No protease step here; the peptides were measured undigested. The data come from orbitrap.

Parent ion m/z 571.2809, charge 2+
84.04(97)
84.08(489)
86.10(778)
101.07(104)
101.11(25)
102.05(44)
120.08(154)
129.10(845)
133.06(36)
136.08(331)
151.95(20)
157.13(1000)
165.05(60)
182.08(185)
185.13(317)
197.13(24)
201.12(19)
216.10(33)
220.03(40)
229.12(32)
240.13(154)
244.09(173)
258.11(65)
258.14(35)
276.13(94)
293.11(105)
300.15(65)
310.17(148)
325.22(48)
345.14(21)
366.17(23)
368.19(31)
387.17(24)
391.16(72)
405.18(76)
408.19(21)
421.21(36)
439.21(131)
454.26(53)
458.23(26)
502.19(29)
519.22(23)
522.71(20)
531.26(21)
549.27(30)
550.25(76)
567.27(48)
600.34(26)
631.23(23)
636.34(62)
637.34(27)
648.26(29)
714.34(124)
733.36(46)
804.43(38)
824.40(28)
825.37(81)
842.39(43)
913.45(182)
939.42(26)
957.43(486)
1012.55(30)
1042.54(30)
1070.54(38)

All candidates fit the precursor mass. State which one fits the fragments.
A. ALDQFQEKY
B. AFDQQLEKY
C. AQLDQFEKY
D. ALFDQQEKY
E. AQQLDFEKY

Choose A, ALDQFQEKY. Ion types: b and y; matched: 10 for A, 4 for B, 5 for C, 7 for D and 4 for E.

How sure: secure
Peaks accounted for: 84.04 immonium E-H2O | 84.08 immonium K-NH3 | 86.10 immonium L/I | 101.07 immonium Q | 101.11 immonium K | 102.05 immonium E | 120.08 immonium F | 136.08 immonium Y | 157.13 a2 | 182.08 y1 | 185.13 b2 | 201.12 int(LD-CO) | 216.10 int(DQ-CO) | 229.12 int(LD) | 240.13 int(EK-H2O) | 244.09 int(DQ) | 258.11 int(QE) | 258.14 int(EK) | 276.13 int(QF) | 300.15 b3 | 310.17 y2 | 387.17 int(FQE-H2O) | 391.16 int(DQF) | 405.18 int(FQE) | 421.21 y3-H2O | 439.21 y3 | 519.22 int(DQFQ) | 549.27 y4-H2O | 550.25 y4-NH3 | 567.27 y4 | 714.34 y5 | 824.40 y6-H2O | 825.37 y6-NH3 | 842.39 y6 | 939.42 y7-H2O | 957.43 y7 | 1070.54 y8